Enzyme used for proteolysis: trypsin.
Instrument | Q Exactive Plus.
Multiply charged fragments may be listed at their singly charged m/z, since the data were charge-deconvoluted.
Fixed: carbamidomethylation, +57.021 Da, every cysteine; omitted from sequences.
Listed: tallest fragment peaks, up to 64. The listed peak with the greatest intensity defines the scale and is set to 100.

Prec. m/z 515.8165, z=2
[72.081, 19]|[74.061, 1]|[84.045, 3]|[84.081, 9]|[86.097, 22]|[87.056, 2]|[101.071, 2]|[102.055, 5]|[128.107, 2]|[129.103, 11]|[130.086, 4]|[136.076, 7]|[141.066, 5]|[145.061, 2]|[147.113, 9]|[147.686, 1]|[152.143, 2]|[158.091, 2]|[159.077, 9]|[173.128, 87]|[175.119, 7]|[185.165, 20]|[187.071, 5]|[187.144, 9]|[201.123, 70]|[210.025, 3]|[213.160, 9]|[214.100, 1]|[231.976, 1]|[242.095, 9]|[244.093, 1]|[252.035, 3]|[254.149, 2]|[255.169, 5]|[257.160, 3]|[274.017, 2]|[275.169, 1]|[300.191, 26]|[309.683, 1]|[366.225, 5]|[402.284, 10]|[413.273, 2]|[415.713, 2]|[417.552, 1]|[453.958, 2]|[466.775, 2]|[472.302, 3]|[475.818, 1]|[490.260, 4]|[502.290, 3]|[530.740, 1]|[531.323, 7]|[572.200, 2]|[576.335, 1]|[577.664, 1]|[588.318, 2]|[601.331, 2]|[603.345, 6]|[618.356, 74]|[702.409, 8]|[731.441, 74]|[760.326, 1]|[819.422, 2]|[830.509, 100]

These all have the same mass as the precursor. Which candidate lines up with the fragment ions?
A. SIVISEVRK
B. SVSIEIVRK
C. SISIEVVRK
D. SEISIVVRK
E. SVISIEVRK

SIVISEVRK, labeled A. Match counts for b and y ions: 12 for A, 3 for B, 5 for C, 3 for D and 7 for E.

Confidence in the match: secure
Peak identities: 72.081 (imm. V) | 84.045 (imm. E-18) | 84.081 (imm. K-17) | 86.097 (imm. L/I) | 102.055 (imm. E) | 129.103 (y1-18) | 130.086 (y1-17) | 147.113 (y1) | 173.128 (a2) | 185.165 (internal-IV-28) | 201.123 (b2) | 213.160 (internal-IV) | 257.160 (y4-18(2+)) | 300.191 (b3) | 309.683 (y5(2+)) | 366.225 (y6(2+)) | 402.284 (y3) | 413.273 (b4) | 472.302 (y8(2+)) | 531.323 (y4) | 601.331 (y5-17) | 618.356 (y5) | 731.441 (y6) | 830.509 (y7)